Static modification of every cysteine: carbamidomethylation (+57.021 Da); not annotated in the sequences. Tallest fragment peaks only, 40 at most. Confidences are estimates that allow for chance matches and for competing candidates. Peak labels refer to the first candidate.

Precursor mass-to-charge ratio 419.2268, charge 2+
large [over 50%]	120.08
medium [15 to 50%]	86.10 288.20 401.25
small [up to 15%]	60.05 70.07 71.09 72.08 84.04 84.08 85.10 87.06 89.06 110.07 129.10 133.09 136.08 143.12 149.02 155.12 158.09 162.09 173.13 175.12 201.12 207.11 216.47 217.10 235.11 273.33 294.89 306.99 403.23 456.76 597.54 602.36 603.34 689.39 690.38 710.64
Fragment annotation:
- a1, 60.05
- V immonium, 72.08
- L/I immonium, 86.10
- F immonium, 120.08
- y1-NH3, 158.09
- int. TV-CO, 173.13
- y1, 175.12
- int. TV, 201.12
- a2, 207.11
- b2-H2O, 217.10
- b2, 235.11
- y2, 288.20
- y3, 403.23
- y5, 603.34
Top candidate: SFTVDIR
Probability correct: 0.30
Other candidates: FSTVDLR (0.25); none of these (0.45)
More than one sequence is compatible with the scan.
Neutral mass: 836.439 Da

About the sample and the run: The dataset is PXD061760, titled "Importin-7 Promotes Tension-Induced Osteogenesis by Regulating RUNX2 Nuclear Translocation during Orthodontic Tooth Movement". Sample species: Rattus norvegicus. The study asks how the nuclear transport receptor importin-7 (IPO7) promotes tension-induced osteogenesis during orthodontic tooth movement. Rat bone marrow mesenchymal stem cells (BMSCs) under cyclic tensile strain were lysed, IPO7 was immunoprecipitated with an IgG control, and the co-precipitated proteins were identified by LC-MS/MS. Experimental condition: material: bone marrow mesenchymal stem cells (lysate); pull-down: IgG control; extract: immunoprecipitate. The digest was prepared with trypsin. Instrument of acquisition: Q Exactive. Fragment peaks have been charge-reduced to 1+ wherever their charge could be determined.